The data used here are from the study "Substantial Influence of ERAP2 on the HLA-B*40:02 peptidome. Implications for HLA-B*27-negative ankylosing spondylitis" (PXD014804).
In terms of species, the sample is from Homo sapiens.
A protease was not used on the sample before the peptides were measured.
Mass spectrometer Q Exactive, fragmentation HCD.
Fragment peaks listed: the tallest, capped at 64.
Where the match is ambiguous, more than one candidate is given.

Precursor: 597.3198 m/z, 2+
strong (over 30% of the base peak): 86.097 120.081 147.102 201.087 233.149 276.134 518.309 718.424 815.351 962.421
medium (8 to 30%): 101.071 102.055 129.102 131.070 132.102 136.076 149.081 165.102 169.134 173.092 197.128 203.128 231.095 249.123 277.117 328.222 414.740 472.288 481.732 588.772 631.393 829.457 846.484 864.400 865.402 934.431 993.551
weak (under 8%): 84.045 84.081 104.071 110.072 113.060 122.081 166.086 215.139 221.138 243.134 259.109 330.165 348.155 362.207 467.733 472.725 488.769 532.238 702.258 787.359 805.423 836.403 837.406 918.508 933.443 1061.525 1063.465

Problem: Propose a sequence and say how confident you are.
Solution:
* AEFQSIPRVF (0.99)

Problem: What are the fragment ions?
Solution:
| m/z | ion |
|---|---|
| 166.086 | y1 |
| 518.309 | y4 |
| 631.393 | y5 |
| 718.424 | y6 |
| 846.484 | y7 |
| 993.551 | y8 |
| 201.087 | b2 |
| 348.155 | b3 |
| 829.457 | y7-NH3 |
| 414.740 | y7-H2O 2+ |
| 488.769 | y8-NH3 2+ |
| 173.092 | a2 |
| 84.045 | Imm-E-H2O |
| 86.097 | Imm-L/I |
| 101.071 | Imm-Q |
| 102.055 | Imm-E |
| 120.081 | Imm-F |

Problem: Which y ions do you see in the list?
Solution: y1, y4, y5, y6, y7 and y8.

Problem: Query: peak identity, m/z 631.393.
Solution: For m/z 631.393, the assignment is y5: the last 5 residues (IPRVF), charge 1+.